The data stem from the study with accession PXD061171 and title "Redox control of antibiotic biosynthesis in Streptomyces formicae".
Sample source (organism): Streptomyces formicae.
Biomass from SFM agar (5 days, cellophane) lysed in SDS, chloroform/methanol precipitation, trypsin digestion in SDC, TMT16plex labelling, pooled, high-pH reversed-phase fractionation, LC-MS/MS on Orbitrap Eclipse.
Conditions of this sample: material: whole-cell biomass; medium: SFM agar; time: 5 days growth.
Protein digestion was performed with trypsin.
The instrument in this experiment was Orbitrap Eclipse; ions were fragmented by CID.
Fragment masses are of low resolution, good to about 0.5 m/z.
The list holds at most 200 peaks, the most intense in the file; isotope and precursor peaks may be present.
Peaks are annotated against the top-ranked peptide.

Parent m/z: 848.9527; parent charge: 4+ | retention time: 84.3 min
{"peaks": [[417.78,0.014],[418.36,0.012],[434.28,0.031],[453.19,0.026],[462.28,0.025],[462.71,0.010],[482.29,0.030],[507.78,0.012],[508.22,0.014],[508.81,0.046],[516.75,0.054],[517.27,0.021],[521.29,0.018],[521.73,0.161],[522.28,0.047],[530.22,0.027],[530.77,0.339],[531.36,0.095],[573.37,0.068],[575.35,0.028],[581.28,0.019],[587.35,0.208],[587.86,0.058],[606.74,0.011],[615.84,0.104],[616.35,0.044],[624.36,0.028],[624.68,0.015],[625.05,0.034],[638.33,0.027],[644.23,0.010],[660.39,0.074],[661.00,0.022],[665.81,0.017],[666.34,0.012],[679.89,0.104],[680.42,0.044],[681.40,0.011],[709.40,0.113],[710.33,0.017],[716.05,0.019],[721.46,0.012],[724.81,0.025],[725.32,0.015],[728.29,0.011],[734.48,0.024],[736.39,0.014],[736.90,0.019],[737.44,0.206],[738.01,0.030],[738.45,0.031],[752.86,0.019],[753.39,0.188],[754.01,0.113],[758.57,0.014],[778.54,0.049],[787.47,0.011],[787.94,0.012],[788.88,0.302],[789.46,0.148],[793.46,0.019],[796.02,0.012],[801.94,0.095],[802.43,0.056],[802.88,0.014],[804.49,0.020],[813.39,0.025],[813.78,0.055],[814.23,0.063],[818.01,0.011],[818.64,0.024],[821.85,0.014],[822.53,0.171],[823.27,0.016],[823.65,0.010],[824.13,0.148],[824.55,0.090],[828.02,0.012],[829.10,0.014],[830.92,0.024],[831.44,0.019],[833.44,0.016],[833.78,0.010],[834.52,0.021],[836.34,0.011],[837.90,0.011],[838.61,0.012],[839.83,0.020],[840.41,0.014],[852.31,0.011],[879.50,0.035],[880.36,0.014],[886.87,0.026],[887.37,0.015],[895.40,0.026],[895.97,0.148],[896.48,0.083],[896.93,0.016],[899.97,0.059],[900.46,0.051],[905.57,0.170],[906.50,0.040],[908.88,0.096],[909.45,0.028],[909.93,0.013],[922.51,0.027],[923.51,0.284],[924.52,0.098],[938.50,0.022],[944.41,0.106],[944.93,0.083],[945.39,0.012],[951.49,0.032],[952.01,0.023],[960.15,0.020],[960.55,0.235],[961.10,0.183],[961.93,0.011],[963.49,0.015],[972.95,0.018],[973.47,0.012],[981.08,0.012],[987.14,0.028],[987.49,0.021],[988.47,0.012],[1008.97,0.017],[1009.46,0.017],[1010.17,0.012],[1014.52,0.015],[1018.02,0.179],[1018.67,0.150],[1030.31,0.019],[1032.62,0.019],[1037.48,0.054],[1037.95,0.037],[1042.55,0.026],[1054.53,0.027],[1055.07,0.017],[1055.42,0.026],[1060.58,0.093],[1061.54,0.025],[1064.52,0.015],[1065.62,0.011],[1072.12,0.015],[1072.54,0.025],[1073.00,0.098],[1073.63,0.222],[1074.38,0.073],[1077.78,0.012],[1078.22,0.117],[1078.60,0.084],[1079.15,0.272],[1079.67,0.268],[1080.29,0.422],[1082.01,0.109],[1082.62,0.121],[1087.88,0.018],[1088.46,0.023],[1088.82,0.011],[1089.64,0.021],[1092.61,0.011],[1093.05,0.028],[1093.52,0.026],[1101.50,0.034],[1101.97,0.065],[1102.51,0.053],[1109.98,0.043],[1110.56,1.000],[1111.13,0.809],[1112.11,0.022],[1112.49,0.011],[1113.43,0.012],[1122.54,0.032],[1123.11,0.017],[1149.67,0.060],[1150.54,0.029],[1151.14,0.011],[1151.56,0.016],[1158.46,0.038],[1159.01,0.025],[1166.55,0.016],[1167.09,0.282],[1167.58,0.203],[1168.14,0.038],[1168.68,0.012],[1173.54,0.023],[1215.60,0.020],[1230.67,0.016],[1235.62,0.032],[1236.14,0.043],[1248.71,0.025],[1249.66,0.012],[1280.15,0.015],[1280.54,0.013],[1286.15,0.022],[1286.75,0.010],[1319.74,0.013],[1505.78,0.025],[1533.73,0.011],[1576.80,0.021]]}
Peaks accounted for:
834.52  y4
1149.67  y7
1248.71  y8
1505.78  y11
753.39  y11^2
1576.80  y12
788.88  y12^2
895.97  y14^2
960.55  y15^2
1018.02  y16^2
1082.01  y17^2
1110.56  y18^2
1167.09  y19^2
1235.62  y20^2
824.13  y20^3
1286.15  y21^2
434.28  b1
638.33  b3
709.40  b4
822.53  b5
923.51  b6
1060.58  b7
530.77  b7^2
1173.54  b8
587.35  b8^2
615.84  b9^2
679.89  b10^2
737.44  b11^2
801.94  b12^2
908.88  b14^2
944.41  b15^2
1073.00  b18^2
905.57  b6-H2O
1042.55  b7-H2O
710.33  b4 isotope
906.50  b6-H2O isotope
924.52  b6 isotope
1061.54  b7 isotope
1150.54  y7 isotope
1249.66  y8 isotope
Assignment: [TMTpro]-EFGALTHIGQDETIAGEAVGEELNK[TMTpro]R
Probability: 0.99
Not ruled out: none in contention
Mods: a TMTpro tag on the N-terminus and a TMTpro tag on K25
Formula: C135[13C]14H240N36[15N]4O49
Calculated mass: 3391.7869 Da
Precursor error: -1.5 ppm
Bonds covered: 16 of 25
From protein: Inositol transport system sugar-binding protein (KY5_6626, A0A291QJK5)
Position in protein: 149-174
Protein's organism: Streptomyces formicae
Measured neutral mass: 3391.782 Da
Order not fixed by the main ion series: F2-G3, T13-I14, G16-A18, G20-E22, L23-R26